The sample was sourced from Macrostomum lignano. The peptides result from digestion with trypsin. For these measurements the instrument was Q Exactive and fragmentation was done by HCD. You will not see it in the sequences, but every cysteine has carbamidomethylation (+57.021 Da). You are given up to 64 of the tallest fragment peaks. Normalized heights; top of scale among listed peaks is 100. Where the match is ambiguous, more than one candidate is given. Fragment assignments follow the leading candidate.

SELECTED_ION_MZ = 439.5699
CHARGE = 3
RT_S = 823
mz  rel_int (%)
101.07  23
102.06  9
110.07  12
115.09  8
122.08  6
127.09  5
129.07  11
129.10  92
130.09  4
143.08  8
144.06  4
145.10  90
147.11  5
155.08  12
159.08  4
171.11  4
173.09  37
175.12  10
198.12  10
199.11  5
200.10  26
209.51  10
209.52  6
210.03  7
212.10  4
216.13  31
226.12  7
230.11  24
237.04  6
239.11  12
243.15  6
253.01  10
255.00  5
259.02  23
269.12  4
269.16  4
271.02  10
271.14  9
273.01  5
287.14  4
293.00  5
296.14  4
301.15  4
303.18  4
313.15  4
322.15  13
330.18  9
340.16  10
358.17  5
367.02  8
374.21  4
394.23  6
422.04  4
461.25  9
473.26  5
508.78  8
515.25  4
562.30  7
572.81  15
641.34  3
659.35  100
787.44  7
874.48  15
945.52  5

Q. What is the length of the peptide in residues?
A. A total of 15 residues.

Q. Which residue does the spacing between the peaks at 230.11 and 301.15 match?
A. The observed gap, 71.04, agrees with the residue mass of alanine (A), 71.04.

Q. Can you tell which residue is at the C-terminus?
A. Arginine, written R.

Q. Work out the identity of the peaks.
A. y1+ 175.12 | y3+ 303.18 | y4+ 374.21 | y5+ 461.25 | y6+ 562.30 | y7+ 659.35 | y7++ 330.18 | y8+ 787.44 | y8++ 394.23 | y9+ 874.48 | y10+ 945.52 | y10++ 473.26 | y11++ 508.78 | y13++ 572.81 | b2+ 173.09 | b3+ 230.11 | b4+ 301.15 | b2-H2O+ 155.08 | b3-H2O+ 212.10 | a2+ 145.10 | int. AG-CO 101.07 | int. AA-CO 115.09 | int. AG 129.07 | int. AA 143.08 | int. AS 159.08 | int. PT-CO 171.11 | int. SK-H2O 198.12 | int. PT 199.11 | int. AGA 200.10 | int. SK 216.13 | int. AGAA 271.14 | int. SAAG 287.14

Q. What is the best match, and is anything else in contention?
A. TAGAAASKPTSAAGR
Estimated confidence: near certain

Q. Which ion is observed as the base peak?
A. The annotation at m/z 659.35 is y7+, which stands for the last 7 residues (PTSAAGR), charge 1+.

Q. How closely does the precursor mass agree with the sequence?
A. The calculated m/z is 439.5688, so the error is +2.6 ppm.

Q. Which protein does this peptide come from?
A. Uncharacterized protein (BOX15_Mlig008845g1, A0A267G3V2), residues 596 to 610; the same sequence is also encoded elsewhere (other genes: 3).

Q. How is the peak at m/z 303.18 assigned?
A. m/z 303.18 is y3+: the last 3 residues (AGR), charge 1+.